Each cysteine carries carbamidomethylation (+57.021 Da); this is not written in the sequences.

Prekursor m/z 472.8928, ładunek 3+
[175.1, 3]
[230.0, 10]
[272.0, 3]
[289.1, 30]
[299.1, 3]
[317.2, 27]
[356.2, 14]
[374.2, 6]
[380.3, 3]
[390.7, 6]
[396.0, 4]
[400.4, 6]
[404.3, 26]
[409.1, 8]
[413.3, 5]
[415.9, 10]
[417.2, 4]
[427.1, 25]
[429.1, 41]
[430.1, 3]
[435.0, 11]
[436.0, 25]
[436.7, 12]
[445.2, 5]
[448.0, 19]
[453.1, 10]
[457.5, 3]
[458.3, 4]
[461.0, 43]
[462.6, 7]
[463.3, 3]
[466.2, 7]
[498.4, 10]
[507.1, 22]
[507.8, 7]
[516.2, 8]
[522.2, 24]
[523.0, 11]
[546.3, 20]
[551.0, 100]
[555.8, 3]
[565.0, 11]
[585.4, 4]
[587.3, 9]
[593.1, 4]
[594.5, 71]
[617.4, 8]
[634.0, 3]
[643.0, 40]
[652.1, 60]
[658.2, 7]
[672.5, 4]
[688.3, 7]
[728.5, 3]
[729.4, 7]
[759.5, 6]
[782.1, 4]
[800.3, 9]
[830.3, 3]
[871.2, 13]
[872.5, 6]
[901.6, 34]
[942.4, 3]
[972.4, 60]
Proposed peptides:
- GRGGDSGAAAAAADGGR, very strong, 99%
Precursor mass error: +4.5 ppm
Matched intensity: 29%
From protein: Major ampullate spidroin 3B variant 3 (MaSp3B3, A0A8X6WIM3)
Species: Trichonephila clavipes
Termini: one end was not made by the enzyme
Order taken from the database: G1-G7
Identified fragments: 175.1 is y1, 289.1 is y3, 404.3 is y4, 546.3 is y6, 617.4 is y7, 688.3 is y8, 759.5 is y9, 380.3 is y9^2, 830.3 is y10, 415.9 is y10^2, 587.3 is b7, 658.2 is b8, 729.4 is b9, 800.3 is b10, 871.2 is b11, 942.4 is b12, 507.1 is b13^2, 458.3 is y5-17, 356.2 is b9-18^2, 427.1 is b11-18^2, 498.4 is b13-18^2, 436.0 is b11^2 or y11-17^2, 565.0 is b14^2 or y14-18^2

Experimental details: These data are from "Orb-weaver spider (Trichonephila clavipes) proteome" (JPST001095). Sample source (organism): Trichonephila clavipes. Protease for the digest: trypsin. The peptides were measured on LTQ Orbitrap. Expect fragment mass errors of up to 0.5 m/z.